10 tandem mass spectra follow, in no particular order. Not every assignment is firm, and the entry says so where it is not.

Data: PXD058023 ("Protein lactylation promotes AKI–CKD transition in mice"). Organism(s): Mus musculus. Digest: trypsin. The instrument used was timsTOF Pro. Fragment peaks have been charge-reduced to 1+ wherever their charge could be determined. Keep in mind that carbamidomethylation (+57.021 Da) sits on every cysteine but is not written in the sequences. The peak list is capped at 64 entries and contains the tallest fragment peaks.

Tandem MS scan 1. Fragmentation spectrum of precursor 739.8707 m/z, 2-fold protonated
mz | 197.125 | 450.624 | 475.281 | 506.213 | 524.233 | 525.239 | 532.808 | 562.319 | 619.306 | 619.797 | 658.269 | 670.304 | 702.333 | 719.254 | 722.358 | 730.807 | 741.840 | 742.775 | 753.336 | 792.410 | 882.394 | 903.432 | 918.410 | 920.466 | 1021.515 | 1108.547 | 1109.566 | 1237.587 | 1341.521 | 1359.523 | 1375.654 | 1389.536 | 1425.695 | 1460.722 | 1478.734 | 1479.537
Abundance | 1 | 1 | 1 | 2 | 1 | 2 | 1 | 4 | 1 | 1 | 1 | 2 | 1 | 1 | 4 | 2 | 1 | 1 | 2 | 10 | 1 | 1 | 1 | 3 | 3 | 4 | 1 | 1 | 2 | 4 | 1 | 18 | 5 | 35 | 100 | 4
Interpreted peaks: 562.319: y4 | 792.410: y6 +TE | 920.466: y7 +Q | 1021.515: y8 +T | 1108.547: y9 +S | 1237.587: y10 +E | 670.304: b6-NH3 | 1478.734: precursor
Candidate peptides:
1. QLESTQTESNK[+86.0368]K - 0.35
2. another sequence or form - 0.65

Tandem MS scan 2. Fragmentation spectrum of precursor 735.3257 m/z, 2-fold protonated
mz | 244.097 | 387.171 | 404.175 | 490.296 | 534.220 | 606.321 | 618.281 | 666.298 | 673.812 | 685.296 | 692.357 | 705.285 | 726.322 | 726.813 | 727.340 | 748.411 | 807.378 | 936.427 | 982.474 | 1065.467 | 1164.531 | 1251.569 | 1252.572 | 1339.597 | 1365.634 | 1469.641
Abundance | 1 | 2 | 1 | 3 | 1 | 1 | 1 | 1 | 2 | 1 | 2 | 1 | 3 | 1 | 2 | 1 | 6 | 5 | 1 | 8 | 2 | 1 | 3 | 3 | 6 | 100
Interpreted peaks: 490.296: y3 +TK[+86.0368]R | 692.357: y5 +SD | 807.378: y6 +D | 936.427: y7 +E | 1065.467: y8 +E | 1164.531: y9 +V | 1251.569: y10 +S | 534.220: b5 | 387.171: b4-H2O | 726.322: precursor-H2O 2+ | 726.813: precursor-NH3 2+ | 1469.641: precursor
Candidate peptides:
1. MSSVEEDSDTK[+86.0368]R - 0.90
Modified residues: hydroxyisobutyrylation on K11; Molecular formula: C57H96N16O27S; Calculated mass: 1468.6352 Da; Intensity explained: 83%; Bond coverage: 7 of 11; Organism: Mus musculus

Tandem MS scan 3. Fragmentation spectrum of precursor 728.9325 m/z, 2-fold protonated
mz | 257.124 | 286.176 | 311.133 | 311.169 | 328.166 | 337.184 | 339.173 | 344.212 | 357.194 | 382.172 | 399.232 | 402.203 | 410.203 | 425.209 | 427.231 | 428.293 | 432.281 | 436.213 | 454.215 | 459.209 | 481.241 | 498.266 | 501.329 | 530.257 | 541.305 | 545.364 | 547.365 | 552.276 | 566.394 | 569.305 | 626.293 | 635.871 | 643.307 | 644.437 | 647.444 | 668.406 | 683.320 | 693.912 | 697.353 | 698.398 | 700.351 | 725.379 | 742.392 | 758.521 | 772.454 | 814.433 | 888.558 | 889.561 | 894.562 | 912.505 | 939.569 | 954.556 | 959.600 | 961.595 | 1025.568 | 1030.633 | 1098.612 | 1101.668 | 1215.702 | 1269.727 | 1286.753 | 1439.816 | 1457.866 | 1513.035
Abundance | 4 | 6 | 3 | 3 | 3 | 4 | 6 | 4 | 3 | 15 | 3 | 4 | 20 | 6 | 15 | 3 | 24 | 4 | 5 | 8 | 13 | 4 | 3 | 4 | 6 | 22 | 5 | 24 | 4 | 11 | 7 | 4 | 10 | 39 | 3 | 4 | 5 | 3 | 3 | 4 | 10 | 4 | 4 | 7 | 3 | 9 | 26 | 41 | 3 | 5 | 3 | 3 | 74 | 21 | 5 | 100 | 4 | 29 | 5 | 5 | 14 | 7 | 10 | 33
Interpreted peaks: 432.281: y3 +K[+86.0368]AK | 545.364: y4 +L | 644.437: y5 +V | 888.558: y7 +ML | 959.600: y8 +A | 1030.633: y9 +A | 1101.668: y10 +A | 1215.702: y11 +N | 1286.753: y12 +A | 427.231: b5 | 498.266: b6 +A | 569.305: b7 +A | 700.351: b8 +M | 912.505: b10 +LV | 1025.568: b11 +L | 1269.727: y12-NH3 | 339.173: b4-NH3 | 410.203: b5-NH3 | 481.241: b6-NH3 | 552.276: b7-NH3 | 683.320: b8-NH3 | 399.232: a5 | 257.124: internal-ANA | 286.176: internal-K[+86.0368]A
Candidate peptides:
1. AVANAAAMLVLK[+86.0368]AK - 0.50
2. AVANAAAMLVLKAK[+86.0368] - 0.40
Organism: Mus musculus

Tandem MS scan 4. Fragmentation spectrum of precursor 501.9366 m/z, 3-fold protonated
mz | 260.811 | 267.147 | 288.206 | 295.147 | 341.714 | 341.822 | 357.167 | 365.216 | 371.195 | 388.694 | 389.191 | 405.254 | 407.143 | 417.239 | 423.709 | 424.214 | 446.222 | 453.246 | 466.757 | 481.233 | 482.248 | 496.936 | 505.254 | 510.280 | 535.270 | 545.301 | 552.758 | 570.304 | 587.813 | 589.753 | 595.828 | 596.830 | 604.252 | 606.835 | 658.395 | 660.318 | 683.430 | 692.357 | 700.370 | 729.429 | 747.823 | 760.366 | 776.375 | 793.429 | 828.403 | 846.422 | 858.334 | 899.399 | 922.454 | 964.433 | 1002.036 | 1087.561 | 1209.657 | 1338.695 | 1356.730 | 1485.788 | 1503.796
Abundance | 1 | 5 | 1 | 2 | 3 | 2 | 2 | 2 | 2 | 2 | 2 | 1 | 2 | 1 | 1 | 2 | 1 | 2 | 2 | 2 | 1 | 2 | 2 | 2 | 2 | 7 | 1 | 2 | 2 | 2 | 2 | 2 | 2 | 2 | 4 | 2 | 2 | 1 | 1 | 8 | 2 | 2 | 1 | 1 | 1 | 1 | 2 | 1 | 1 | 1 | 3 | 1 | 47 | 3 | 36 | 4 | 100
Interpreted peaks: 288.206: y2 +LR | 417.239: y3 +E | 545.301: y4 +Q | 658.395: y5 +L | 729.429: y6 +A | 365.216: y6 2+ | 1209.657: y9 +K[+86.0368]EH | 1356.730: y10 +F | 295.147: b2 +FF | 846.422: b6 | 423.709: b6 2+ | 1087.561: b8 +LQ | 596.830: y9-NH3 2+ | 1338.695: y10-H2O | 828.403: b6-H2O | 535.270: b8-H2O 2+ | 267.147: a2 | 1503.796: precursor | 371.195: internal-LQE
Candidate peptides:
1. FFK[+86.0368]EHALQELR - 0.85
2. another sequence or form - 0.15
Modified residues: hydroxyisobutyrylation on K3; Molecular formula: C70H106N18O19; Calculated mass: 1502.7882 Da; Intensity explained: 77%; Bond coverage: 7 of 10; Organism: Mus musculus

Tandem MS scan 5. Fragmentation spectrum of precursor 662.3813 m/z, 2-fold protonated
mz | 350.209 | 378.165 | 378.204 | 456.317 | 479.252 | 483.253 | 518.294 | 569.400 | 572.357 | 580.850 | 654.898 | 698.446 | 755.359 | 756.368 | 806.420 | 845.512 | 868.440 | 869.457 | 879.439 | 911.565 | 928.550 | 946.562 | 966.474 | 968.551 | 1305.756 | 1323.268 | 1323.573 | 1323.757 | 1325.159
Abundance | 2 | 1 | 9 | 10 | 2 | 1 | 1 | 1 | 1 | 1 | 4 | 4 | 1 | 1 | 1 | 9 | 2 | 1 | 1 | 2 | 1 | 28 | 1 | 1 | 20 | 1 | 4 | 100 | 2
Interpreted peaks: 456.317: y4 | 569.400: y5 +I | 698.446: y6 +E | 845.512: y7 +F | 946.562: y8 +T | 580.850: y9 2+ +K[+86.0368] | 378.204: b2 +YK[+86.0368] | 479.252: b3 +T | 755.359: b5 +FE | 868.440: b6 +I | 483.253: b7 2+ +P | 928.550: y8-H2O | 350.209: a2 | 1323.757: precursor | 378.165: internal-TFE
Candidate peptides:
1. YK[+86.0368]TFEIPVIK - 0.90
Modified residues: hydroxyisobutyrylation on K2; Molecular formula: C65H102N12O17; Calculated mass: 1322.7486 Da; Intensity explained: 80%; Bond coverage: 7 of 9; Organism: Mus musculus

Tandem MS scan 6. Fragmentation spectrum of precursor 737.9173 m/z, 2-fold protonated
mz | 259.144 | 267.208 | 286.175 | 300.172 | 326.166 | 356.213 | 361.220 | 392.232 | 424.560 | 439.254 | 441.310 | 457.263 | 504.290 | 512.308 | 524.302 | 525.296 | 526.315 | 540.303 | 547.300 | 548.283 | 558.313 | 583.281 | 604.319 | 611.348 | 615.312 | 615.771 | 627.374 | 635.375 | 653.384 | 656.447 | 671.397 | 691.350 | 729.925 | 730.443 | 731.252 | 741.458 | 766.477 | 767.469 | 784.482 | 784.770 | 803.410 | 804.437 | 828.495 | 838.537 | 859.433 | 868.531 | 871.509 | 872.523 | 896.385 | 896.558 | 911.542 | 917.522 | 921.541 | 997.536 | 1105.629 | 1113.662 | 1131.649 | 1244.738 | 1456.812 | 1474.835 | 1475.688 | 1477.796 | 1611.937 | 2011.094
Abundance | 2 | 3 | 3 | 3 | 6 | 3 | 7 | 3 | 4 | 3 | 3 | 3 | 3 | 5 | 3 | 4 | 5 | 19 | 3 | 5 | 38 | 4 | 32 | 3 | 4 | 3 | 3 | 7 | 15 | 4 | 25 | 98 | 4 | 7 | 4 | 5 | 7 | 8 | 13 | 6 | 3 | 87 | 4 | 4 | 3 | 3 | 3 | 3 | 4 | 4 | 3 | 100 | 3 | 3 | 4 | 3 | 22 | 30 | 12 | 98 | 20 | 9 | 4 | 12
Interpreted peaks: 361.220: y3 +VSR | 547.300: y4 +W | 604.319: y5 +G | 691.350: y6 +S | 804.437: y7 +I | 917.522: y8 +L | 1131.649: y9 +K[+86.0368] | 1244.738: y10 +L | 558.313: b4 | 671.397: b5 +L | 784.482: b6 +I | 871.509: b7 +S | 326.166: b3-H2O | 540.303: b4-H2O | 653.384: b5-H2O | 766.477: b6-H2O | 1474.835: precursor | 441.310: internal-LK[+86.0368]L
Candidate peptides:
1. ETLK[+86.0368]LISGWVSR - 0.90
Modified residues: hydroxyisobutyrylation on K4; Molecular formula: C67H111N17O20; Calculated mass: 1473.8191 Da; Intensity explained: 74%; Bond coverage: 8 of 11; Organism: Mus musculus

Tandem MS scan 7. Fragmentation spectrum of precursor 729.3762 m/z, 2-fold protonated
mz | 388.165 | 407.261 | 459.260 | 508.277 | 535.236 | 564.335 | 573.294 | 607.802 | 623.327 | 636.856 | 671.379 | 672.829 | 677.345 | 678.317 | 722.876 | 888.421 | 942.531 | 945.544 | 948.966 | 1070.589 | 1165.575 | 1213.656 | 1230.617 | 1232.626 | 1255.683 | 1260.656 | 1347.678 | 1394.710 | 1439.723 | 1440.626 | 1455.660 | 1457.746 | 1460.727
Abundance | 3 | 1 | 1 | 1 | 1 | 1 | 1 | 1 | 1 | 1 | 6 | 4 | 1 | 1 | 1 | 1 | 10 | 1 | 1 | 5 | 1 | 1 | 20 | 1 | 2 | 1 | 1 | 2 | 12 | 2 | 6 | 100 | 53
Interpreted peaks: 407.261: y3 +LFK | 671.379: y5 +TY | 942.531: y7 +GK[+86.0368] | 1070.589: y8 +Q | 1230.617: y9 +C | 672.829: y10 2+ +N | 388.165: b3 +INC | 888.421: b7 | 1457.746: precursor
Candidate peptides:
1. INCQGK[+86.0368]TYLFK - 0.90
Modified residues: hydroxyisobutyrylation on K6; Molecular formula: C66H104N16O19S; Calculated mass: 1456.7384 Da; Intensity explained: 60%; Bond coverage: 7 of 10; Organism: Mus musculus

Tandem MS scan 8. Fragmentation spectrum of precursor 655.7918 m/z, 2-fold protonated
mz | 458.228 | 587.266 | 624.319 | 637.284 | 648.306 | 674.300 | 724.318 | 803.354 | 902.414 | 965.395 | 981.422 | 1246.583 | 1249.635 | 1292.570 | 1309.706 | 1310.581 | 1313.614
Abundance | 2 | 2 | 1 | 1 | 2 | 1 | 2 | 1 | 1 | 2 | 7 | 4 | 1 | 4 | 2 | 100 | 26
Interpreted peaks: 637.284: y5 | 724.318: y6 +S | 981.422: y8 +QE | 458.228: b3 +K[+72.0211]EQ | 587.266: b4 +E | 674.300: b5 +S | 803.354: b6 +E | 902.414: b7 +V | 1310.581: precursor
Candidate peptides:
1. K[+72.0211]EQESEVDM[+15.9949]K - 0.40
2. another sequence or form - 0.60

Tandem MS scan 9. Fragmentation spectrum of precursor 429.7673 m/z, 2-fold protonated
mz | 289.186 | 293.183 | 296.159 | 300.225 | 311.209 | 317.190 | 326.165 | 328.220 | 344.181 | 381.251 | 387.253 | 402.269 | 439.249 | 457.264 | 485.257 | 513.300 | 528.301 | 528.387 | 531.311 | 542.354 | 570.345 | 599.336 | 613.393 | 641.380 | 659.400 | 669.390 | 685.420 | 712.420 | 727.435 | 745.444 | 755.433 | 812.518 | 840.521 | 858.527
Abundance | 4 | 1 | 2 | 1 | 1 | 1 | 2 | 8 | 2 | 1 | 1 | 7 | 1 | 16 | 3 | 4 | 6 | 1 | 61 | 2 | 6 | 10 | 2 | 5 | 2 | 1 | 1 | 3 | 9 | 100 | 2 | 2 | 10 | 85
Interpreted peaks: 289.186: y3 +AAK | 402.269: y4 +I | 531.311: y5 +E | 745.444: y6 +K[+86.0368] | 328.220: b2 +IK[+86.0368] | 457.264: b3 +E | 570.345: b4 +I | 641.380: b5 +A | 712.420: b6 +A | 513.300: y5-H2O | 727.435: y6-H2O | 439.249: b3-H2O | 300.225: a2 | 542.354: a4 | 613.393: a5 | 858.527: precursor | 344.181: internal-K[+86.0368]E | 528.301: internal-K[+86.0368]EIA
Candidate peptides:
1. IK[+86.0368]EIAAK - 0.85
2. another sequence or form - 0.15
Modified residues: hydroxyisobutyrylation on K2; Molecular formula: C39H71N9O12; Calculated mass: 857.5222 Da; Intensity explained: 88%; Bond coverage: 6 of 6

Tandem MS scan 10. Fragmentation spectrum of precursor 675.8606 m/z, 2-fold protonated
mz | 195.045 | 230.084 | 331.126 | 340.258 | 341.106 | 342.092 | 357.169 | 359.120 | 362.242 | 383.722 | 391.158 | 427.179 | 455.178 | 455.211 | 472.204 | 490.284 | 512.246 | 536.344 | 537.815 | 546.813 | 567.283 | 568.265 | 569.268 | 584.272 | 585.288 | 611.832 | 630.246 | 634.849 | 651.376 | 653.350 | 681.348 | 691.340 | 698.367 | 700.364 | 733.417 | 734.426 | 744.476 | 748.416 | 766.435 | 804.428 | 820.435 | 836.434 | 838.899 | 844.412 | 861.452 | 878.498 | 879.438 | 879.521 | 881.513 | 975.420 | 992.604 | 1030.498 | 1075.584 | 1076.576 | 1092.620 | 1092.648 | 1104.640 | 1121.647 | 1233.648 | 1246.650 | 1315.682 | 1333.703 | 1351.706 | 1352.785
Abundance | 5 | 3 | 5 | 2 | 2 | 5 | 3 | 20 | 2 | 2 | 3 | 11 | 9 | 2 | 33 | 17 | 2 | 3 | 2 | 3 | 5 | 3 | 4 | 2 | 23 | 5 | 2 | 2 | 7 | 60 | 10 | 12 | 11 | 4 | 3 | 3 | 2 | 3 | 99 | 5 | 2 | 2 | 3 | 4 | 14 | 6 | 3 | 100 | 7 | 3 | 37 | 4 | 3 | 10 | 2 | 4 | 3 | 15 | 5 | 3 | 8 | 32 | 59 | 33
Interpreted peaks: 490.284: y3 +K[+86.0368]EK | 653.350: y4 +Y | 766.435: y5 +I | 383.722: y5 2+ | 879.521: y6 +L | 992.604: y7 +L | 1121.647: y8 +E | 359.120: b3 +DNE | 472.204: b4 +L | 585.288: b5 +L | 698.367: b6 +I | 341.106: b3-H2O | 342.092: b3-NH3 | 455.178: b4-NH3 | 567.283: b5-H2O | 568.265: b5-NH3 | 681.348: b6-NH3 | 844.412: b7-NH3 | 331.126: a3 | 340.258: internal-LLI
Candidate peptides:
1. DNELLIYK[+86.0368]EK - 0.70
2. DNELLIYKEK[+86.0368] - 0.20
Organism: Mus musculus